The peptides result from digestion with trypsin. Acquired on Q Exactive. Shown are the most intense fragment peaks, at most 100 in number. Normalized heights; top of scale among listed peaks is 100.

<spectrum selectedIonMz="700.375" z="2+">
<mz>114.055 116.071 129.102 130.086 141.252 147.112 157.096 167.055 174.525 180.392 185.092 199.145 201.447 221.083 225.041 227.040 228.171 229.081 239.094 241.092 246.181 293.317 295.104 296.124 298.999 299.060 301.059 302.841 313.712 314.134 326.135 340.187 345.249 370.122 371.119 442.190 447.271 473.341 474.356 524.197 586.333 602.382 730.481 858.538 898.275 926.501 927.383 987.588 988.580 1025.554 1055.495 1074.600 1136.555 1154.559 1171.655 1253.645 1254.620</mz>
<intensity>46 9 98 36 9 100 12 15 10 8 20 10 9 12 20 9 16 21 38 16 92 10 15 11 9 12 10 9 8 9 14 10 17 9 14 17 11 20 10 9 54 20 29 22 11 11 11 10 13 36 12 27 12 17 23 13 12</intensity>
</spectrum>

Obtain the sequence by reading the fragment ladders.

Precursor m/z 700.375, charge 2+, neutral mass 1398.735 Da.

y fragments, read from the C-terminus, starting with one water and one proton (19.018):
y1 147.112: +128.094 = K
y2 246.181: +99.069 = V
y3 345.249: +99.068 = V
y4 473.341: +128.092 = K
y5 602.382: +129.041 = E
y6 730.481: +128.099 = K
y7 858.538: +128.057 = Q
y8 987.588: +129.050 = E
y10 1171.655: +184.067 = a gap, perhaps P + S
Intact peptide (MH+) less the final y ion: 228.09 = a gap, perhaps M + P, or N + N

The b series is read from the N-terminus and starts from a proton (1.007):
b1 114.055: +113.048 = A with the terminal +42.01
b2 229.081: +115.026 = D
b3 326.135: +97.054 = P
b 1055.495: +729.360 = a stretch that the mass alone does not identify
b 1154.559: +99.064 = V
b 1253.645: +99.086 = V
Going from the last b ion to the whole peptide (MH+ minus water): 128.09 = K

From b 326.135, y 987.588 and the neutral mass: 87.03 = S

The matched peptide is [+42.0106]-ADPSEQKEKVVK, calculated mass 1398.735 Da.

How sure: confident, 99%
Identified fragments:
147.112,y1
129.102,y1-H2O
246.181,y2
586.333,y10 2+
114.055,b1
130.086,y1-NH3
730.481,y6
1074.600,y9
1171.655,y10
858.538,y7
229.081,b2
185.092,internal PS
602.382,y5
473.341,y4
345.249,y3
442.190,internal PSEQ
1154.559,b10
228.171,y2-H2O
326.135,b3
1253.645,b11
1136.555,b10-H2O
1055.495,b9
157.096,internal PS-CO
296.124,internal PSE-H2O
199.145,internal VV
987.588,y8
314.134,internal PSE
524.197,b5-H2O